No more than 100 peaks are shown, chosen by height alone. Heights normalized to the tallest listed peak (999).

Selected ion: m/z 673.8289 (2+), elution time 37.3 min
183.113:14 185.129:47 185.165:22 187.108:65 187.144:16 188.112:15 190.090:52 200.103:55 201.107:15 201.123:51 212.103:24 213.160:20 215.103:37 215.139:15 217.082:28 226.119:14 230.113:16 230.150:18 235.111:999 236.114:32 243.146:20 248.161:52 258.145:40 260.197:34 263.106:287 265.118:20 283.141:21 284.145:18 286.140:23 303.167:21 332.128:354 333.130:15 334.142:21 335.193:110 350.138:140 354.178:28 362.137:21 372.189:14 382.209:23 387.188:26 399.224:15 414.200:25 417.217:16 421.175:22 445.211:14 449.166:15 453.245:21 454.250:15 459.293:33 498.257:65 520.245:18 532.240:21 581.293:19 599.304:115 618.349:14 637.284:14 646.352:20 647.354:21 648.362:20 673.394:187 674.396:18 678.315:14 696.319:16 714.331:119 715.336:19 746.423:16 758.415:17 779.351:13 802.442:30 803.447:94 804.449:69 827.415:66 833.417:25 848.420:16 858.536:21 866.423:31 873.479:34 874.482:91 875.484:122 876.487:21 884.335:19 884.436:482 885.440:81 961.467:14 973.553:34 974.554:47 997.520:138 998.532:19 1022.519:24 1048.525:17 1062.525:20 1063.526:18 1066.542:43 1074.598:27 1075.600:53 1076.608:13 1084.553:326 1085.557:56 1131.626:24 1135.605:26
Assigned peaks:
183.113 → internal SL-H2O
187.108 → internal VS
188.112 → internal VS isotope
201.123 → internal SL
217.082 → internal DT
230.150 → y2-H2O
235.111 → a2
236.114 → a2 isotope
248.161 → y2
258.145 → internal SLG
263.106 → b2
265.118 → internal TY
286.140 → internal GID
332.128 → b3-H2O
333.130 → b3-H2O isotope
335.193 → y3
350.138 → b3
387.188 → internal GIDT
399.224 → internal LGID
445.211 → b4-H2O
498.257 → y4
520.245 → b5
581.293 → y5-H2O
599.304 → y5
696.319 → y6-H2O
714.331 → y6
715.336 → y6 isotope
827.415 → y7
866.423 → y8-H2O
884.436 → y8
885.440 → y8 isotope
997.520 → y9
1066.542 → y10-H2O
1084.553 → y10
1085.557 → y10 isotope
Best match: M(diox)VSLGIDTYSTK (0.85)
PTMs: dioxidation on M1; Explained intensity: 67%; Bond coverage: 9 of 11; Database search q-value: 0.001; Protein match: Photosystem P840 reaction center, large subunit (CT2020, Q8KAY0); Position in protein: 121-132; Precursor neutral mass: 1345.643 Da; Residues the ladder does not order: M1-V2, T11-K12

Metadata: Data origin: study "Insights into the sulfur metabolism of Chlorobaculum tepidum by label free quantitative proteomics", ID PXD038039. Sample origin: Chlorobaculum tepidum TLS. The sample: material: extracellular sulfur globules; time: 20 hours post incubation. Enzyme: trypsin. Fragmentation technique: HCD.